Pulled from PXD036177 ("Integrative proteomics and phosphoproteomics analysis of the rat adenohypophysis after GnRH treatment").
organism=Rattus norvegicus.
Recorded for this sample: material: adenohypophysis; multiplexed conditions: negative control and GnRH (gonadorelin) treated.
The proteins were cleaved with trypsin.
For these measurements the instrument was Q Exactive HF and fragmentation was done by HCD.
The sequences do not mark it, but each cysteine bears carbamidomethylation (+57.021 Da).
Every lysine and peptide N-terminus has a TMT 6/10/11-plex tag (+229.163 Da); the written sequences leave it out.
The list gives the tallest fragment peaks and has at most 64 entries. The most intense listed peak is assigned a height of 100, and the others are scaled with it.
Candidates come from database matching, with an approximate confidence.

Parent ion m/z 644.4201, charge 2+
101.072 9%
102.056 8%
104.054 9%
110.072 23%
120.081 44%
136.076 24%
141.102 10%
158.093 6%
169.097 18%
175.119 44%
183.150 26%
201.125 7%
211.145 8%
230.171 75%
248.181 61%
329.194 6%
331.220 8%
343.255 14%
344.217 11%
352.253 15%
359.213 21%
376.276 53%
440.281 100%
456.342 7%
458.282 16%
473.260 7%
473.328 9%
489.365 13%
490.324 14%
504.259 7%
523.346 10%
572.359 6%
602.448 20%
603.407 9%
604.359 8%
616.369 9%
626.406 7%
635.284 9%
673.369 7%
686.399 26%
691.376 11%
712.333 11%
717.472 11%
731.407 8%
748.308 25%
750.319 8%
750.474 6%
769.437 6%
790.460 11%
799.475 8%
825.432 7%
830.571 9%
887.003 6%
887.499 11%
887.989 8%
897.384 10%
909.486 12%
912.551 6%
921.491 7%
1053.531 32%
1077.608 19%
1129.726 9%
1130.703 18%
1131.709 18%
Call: EVIDLLK (toss-up, 45%) or EVLDILK (toss-up, 45%) or IIDDLLK (long shot, 10%)
Assignments (top candidate): Imm-E 102.056 | cleaved tag 230.171 | a1+ 331.220 | b1+ 359.213 | y1+ 376.276 | b2+ 458.282 | y2+ 489.365 | y3+ 602.448 | b4+ 686.399 | y4+ 717.472 | b5+ 799.475 | y5+ 830.571 | b6+ 912.551